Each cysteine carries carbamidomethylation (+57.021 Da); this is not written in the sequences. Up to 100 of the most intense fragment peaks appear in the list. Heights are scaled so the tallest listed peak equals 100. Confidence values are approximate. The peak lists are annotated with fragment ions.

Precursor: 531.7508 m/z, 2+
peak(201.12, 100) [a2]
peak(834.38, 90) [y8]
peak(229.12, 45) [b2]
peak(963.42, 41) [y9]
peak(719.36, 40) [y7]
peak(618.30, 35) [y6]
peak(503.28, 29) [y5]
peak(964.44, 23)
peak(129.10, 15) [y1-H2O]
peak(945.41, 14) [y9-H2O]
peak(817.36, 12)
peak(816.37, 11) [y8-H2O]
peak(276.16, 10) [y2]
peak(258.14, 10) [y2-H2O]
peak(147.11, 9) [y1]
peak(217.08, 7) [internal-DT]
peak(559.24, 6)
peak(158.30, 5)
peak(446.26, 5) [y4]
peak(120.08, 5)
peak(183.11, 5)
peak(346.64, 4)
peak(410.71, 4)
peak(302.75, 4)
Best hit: VEDTN(deam)GGIEK [confident, 99%]
Chemical formula: C43H71N11O20; Error: -0.6 ppm; Cleavages seen: 8 of 9; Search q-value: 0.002; Source protein: WD_REPEATS_REGION domain-containing protein (pwp-1, Q9NAQ2); Position in protein: 407-416; Species: Caenorhabditis elegans; Observed mass: 1061.487 Da; Stretches of unproven order: G7-I8

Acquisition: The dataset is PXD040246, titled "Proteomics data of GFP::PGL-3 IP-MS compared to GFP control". The sample was sourced from Caenorhabditis elegans. For digestion, trypsin was used. MS/MS on Orbitrap Exploris 480, fragmentation by HCD.